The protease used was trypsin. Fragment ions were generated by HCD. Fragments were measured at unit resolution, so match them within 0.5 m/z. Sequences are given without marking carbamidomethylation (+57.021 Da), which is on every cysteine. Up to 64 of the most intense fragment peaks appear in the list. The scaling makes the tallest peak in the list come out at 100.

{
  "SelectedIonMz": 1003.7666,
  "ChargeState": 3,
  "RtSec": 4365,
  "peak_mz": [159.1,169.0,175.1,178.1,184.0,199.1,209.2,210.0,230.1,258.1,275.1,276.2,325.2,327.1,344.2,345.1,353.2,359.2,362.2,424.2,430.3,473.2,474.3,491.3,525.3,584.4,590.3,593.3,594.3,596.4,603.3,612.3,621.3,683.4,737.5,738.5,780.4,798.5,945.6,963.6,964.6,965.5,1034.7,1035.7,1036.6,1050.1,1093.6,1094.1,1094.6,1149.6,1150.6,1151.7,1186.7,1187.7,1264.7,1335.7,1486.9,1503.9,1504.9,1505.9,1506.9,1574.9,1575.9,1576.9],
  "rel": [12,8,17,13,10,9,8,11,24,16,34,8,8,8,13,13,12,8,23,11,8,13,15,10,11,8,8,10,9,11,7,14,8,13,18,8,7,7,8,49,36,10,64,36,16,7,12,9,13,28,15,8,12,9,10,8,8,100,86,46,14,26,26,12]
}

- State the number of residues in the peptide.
  28 residues.

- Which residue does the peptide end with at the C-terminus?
  R (arginine).

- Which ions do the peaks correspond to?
  y1: 175.1
y3: 359.2
y4: 430.3
y5: 590.3
y6: 737.5
y8: 963.6
y9: 1034.7
y10: 1149.6
y11: 1264.7
y12: 1335.7
y14: 1503.9
y15: 1574.9
y21^2: 1050.1
y22^2: 1093.6
y23^2: 1186.7
b2: 275.1
b3: 362.2
b4: 491.3
y8-H2O: 945.6
y14-NH3: 1486.9
b3-H2O: 344.2
b3-NH3: 345.1
b4-H2O: 473.2
b4-NH3: 474.3
b5-NH3: 621.3
imm(W): 159.1
y6 isotope: 738.5
y8 isotope: 964.6
y9 isotope: 1035.7
y10 isotope: 1150.6
y14 isotope: 1504.9
y15 isotope: 1575.9

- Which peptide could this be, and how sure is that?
  CNSEFWSATAGSHAPAADDAPEFCAALR (prob. 0.99)

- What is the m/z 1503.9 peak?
  The m/z 1503.9 peak is y14, meaning the last 14 residues (PAADDAPEFCAALR), charge 1+.

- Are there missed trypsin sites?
  None.

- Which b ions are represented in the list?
  b2, b3 and b4.

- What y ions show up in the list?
  y1, y3, y4, y5, y6, y8, y9, y10, y11, y12, y14, y15, y21, y22 and y23.